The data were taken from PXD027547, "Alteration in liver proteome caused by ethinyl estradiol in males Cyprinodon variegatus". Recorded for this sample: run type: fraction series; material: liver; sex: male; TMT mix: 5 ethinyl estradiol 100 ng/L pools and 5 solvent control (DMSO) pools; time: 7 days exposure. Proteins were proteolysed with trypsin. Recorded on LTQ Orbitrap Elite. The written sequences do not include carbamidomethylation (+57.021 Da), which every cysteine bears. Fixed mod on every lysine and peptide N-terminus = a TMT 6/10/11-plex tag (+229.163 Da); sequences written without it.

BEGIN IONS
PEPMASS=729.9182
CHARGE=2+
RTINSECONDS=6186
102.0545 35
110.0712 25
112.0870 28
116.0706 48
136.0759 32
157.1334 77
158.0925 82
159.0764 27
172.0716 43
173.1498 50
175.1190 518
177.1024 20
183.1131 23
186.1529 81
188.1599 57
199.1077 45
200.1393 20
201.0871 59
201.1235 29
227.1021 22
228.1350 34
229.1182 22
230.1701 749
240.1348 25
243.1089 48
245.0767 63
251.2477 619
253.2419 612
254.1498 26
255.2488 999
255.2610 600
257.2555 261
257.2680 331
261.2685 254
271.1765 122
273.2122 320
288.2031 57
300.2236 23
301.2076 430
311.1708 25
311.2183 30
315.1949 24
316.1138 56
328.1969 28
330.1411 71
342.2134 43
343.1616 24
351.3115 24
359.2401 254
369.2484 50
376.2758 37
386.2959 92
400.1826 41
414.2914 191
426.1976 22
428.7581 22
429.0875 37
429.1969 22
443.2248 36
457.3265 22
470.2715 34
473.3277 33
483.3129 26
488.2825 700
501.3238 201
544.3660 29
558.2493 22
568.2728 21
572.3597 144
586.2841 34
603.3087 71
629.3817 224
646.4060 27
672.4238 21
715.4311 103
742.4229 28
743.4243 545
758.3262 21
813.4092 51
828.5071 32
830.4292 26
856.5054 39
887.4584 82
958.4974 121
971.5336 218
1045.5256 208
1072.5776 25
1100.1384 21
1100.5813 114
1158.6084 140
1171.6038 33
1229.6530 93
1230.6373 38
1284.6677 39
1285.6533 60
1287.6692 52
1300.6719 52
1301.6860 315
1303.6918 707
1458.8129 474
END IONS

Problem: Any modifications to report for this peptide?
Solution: The answer is no.

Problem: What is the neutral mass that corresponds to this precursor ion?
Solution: A neutral mass of 1457.822 Da follows from (m/z − 1.00728) × 2.

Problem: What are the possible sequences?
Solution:
  ALSAGNIDEAIR [90%]

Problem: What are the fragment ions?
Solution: imm E = 102.05, imm R-NH3 = 112.09, y1-NH3 = 158.09, y1 = 175.12, intact tag = 230.17, AGN internal = 243.11, y2-NH3 = 271.18, a1 = 273.21, y2 = 288.20, b1 = 301.21, DEA internal = 316.11, SAGN internal = 330.14, y3-NH3 = 342.21, NID internal = 343.16, y3 = 359.24, a2 = 386.30, GNID internal = 400.18, b2 = 414.29, IDEA internal = 429.20, y4-H2O = 470.27, a3 = 473.33, b3-H2O = 483.31, y4 = 488.28, b3 = 501.32, a4 = 544.37, b4 = 572.36, y5-NH3 = 586.28, y5 = 603.31, b5 = 629.38, a6 = 715.43, b6 = 743.42, y7-NH3 = 813.41, y7 = 830.43, b7 = 856.51, y8 = 887.46, y9 = 958.50, b8 = 971.53, y10 = 1045.53, a9 = 1072.58, b9 = 1100.58, y11 = 1158.61, parent = 1458.81

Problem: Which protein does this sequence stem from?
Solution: Stress-induced-phosphoprotein 1 (A0A3Q2DAR3), residues 14 to 25.